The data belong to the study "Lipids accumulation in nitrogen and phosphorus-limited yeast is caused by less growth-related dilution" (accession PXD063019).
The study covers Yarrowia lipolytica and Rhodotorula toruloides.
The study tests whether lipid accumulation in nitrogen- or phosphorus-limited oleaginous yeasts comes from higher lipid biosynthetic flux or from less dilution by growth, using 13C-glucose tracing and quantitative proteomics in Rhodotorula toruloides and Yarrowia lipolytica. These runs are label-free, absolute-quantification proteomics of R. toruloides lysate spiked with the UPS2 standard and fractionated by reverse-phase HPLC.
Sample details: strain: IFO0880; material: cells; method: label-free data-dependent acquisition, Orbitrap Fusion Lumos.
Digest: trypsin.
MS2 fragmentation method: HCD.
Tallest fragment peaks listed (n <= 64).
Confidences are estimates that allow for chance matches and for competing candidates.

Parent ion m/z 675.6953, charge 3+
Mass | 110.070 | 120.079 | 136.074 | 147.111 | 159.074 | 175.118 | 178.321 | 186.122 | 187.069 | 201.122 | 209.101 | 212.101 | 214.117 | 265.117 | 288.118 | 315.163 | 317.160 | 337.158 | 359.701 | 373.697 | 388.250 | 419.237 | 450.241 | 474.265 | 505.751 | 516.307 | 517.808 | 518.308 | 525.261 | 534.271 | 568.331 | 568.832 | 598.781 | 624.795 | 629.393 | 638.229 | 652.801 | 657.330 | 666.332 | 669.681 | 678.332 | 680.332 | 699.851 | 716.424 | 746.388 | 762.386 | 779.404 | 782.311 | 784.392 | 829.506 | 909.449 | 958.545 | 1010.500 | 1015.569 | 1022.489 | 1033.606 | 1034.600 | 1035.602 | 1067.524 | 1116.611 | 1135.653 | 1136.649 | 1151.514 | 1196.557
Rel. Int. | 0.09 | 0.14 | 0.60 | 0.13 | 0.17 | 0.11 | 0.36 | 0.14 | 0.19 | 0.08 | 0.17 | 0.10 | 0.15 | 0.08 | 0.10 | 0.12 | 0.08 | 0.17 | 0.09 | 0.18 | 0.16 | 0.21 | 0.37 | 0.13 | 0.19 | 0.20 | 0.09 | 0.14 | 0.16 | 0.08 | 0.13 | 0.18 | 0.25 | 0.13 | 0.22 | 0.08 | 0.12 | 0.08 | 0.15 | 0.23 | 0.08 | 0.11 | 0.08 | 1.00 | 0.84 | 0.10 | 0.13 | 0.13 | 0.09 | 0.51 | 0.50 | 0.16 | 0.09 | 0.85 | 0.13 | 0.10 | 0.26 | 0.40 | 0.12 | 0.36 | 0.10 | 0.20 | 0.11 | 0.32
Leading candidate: AHQLPAGAYTGEISLQQLK, 99%
PTMs: none | Elemental formula: C90H145N25O28 | Bond coverage: 13 of 18 | Specificity: one end was not made by the enzyme | Order not shown by the fragments: A1-H2, P5-A8, Q17-L18
Peak assignments: 110.070 = immonium H | 136.074 = immonium Y | 147.111 = y1 | 159.074 = internal TG | 187.069 = internal GE | 201.122 = internal IS | 209.101 = b2 | 265.117 = internal YT | 288.118 = internal TGE | 337.158 = b3 | 373.697 = b8²⁺ | 388.250 = y3 | 450.241 = b4 | 505.751 = b10²⁺ | 516.307 = y4 | 525.261 = b11-H2O²⁺ | 598.781 = b12²⁺ | 629.393 = y5 | 669.681 = precursor-H2O³⁺ | 716.424 = y6 | 746.388 = b8 | 779.404 = y15-H2O²⁺ | 829.506 = y7 | 909.449 = b9 | 958.545 = y8 | 1010.500 = b10 | 1015.569 = y9 | 1067.524 = b11 | 1116.611 = y10 | 1196.557 = b12